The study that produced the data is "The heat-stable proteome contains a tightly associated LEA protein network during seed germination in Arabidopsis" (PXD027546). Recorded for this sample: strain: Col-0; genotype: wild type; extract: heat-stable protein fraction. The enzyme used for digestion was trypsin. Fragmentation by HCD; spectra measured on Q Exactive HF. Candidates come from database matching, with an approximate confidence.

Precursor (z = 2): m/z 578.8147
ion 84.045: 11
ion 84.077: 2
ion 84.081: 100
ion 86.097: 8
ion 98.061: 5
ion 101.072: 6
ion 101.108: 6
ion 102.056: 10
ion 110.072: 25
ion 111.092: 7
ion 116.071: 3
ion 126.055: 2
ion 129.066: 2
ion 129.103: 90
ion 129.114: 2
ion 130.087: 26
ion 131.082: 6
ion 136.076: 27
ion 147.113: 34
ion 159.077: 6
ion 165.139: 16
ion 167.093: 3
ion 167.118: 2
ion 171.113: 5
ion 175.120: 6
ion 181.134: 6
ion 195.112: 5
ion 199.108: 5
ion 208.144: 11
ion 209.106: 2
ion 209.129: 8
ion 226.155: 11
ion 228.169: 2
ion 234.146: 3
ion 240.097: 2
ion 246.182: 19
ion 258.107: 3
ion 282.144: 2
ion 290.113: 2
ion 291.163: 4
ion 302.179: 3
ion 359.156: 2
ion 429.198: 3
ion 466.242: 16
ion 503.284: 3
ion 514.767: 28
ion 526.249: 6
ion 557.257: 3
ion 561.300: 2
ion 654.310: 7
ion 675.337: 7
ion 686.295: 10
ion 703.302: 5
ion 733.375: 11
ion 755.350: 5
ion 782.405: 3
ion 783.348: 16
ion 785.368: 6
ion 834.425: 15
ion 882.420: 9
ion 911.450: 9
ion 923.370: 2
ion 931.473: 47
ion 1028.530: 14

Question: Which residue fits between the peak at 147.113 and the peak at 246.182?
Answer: The residue matching the gap of 99.069 is valine (V), residue mass 99.068.

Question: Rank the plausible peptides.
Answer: KPPTTEQEVK (almost certain)

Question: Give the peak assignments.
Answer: 147.113: y1, 246.182: y2, 503.284: y4, 733.375: y6, 834.425: y7, 931.473: y8, 466.242: y8(2+), 1028.530: y9, 514.767: y9(2+), 226.155: b2, 782.405: b7, 911.450: b8, 129.103: y1-H2O, 130.087: y1-NH3, 228.169: y2-H2O, 208.144: b2-H2O, 209.129: b2-NH3, 101.108: a1, 359.156: internal TEQ, 429.198: internal PTTE, 526.249: internal PPTTE, 557.257: internal PTTEQ, 654.310: internal PPTTEQ, 84.045: imm E-H2O, 84.081: imm K-NH3, 101.072: imm Q, 102.056: imm E

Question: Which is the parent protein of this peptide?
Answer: (thale cress) hypothetical protein (AT9943_LOCUS7455, A0A7G2E8B7), residues 6 to 15; the same sequence is also encoded elsewhere (other genes: 1).

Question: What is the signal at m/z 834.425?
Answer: The annotation at m/z 834.425 is y7, which stands for the last 7 residues (TTEQEVK), charge 1+.